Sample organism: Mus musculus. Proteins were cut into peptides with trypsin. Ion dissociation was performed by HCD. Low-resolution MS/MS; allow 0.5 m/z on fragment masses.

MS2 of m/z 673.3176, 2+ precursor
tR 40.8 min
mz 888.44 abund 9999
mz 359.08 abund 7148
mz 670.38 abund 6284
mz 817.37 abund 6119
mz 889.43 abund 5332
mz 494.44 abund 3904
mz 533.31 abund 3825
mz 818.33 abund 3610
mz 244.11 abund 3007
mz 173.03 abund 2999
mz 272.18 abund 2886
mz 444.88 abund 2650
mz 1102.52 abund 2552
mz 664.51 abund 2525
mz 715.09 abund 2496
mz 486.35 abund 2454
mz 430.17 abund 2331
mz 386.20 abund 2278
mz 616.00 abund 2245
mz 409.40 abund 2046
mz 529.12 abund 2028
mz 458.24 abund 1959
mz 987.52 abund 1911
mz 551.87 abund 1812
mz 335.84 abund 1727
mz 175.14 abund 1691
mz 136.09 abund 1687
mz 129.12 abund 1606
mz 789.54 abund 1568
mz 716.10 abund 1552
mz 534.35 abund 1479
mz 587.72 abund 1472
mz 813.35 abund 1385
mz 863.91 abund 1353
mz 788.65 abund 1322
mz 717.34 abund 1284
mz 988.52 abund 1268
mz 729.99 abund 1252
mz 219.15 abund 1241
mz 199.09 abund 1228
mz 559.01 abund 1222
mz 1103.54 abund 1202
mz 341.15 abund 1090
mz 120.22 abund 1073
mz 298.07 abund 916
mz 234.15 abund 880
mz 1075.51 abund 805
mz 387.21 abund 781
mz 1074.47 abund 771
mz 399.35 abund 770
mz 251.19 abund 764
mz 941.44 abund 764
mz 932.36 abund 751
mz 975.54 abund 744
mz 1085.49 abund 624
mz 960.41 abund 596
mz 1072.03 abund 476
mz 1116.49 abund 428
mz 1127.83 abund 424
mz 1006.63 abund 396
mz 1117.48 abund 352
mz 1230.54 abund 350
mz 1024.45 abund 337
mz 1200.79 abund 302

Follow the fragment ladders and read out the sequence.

Precursor: m/z 673.3176; charge: 2+; neutral mass: 1344.621 Da.

From a start of water plus a proton (19.018), the y ions read from the C-terminal end:
y1 175.14: +156.12 = R
y2 272.18: +97.04 = P
y3 386.20: +114.02 = N
y4 533.31: +147.11 = F
y5 670.38: +137.07 = H
y6 817.37: +146.99 = F
y7 888.44: +71.07 = A
y8 987.52: +99.08 = V
y9 1102.52: +115.00 = D
y(n) 1230.54: +128.02 = a gap that could be K/Q, or A + G
From the final y ion to the whole peptide (MH+): 115.09 = D

Start at 1.007 (a proton) and follow the b series from the N-terminus:
b2 173.03: +172.02 = a gap that could be A + T, or D + G
b3 244.11: +71.08 = A
b4 359.08: +114.97 = D
b5 458.24: +99.16 = V
b(n) 813.35: +355.11 = unidentified residues
b(n) 960.41: +147.06 = F
b(n) 1074.47: +114.06 = N
Going from the last b ion to the whole peptide (MH+ minus water): 253.15 = a gap that could be P + R

Joining the ladders at b 173.03 and y 1230.54: 56.93 = G

Peptide match DGADVAFHFNPR; calc. mass 1344.621 Da.

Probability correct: 99%
Interpreted peaks:
888.44,y(7)
359.08,b(4)
670.38,y(5)
817.37,y(6)
889.43,y(7) M+1
494.44,y(8)++
533.31,y(4)
818.33,y(6) M+1
244.11,b(3)
173.03,b(2)
272.18,y(2)
444.88,y(7)++
1102.52,y(9)
664.51,precursor-H2O++
430.17,a(5)
386.20,y(3)
616.00,y(11)++
409.40,y(6)++
458.24,b(5)
987.52,y(8)
551.87,y(9)++
175.14,y(1)
534.35,y(4) M+1
813.35,b(8)
988.52,y(8) M+1
1103.54,y(9) M+1
341.15,b(4)-H2O
120.22,imm. F
387.21,y(3) M+1
1074.47,b(10)
932.36,a(9)
1085.49,y(9)-NH3
960.41,b(9)
1230.54,y(11)